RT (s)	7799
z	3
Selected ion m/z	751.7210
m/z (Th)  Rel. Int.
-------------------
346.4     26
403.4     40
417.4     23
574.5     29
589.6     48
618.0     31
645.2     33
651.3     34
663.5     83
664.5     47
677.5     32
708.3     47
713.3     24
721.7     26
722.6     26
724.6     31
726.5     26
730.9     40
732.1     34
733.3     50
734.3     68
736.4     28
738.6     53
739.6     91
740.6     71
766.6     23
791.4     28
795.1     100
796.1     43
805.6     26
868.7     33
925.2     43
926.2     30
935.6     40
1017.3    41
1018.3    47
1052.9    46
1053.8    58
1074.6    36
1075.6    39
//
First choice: no reliable match
Observed mass: 2252.141 Da

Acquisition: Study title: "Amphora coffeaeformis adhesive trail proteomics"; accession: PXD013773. Material from Amphora coffeiformis was analysed. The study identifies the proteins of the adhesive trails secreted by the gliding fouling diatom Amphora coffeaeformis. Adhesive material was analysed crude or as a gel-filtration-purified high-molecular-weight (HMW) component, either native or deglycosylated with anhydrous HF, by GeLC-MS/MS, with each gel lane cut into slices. Recorded for this sample: material: adhesive trail material. Proteins were cut into peptides with trypsin. How were the ions fragmented? By CID. Expect fragment mass errors of up to 0.5 m/z.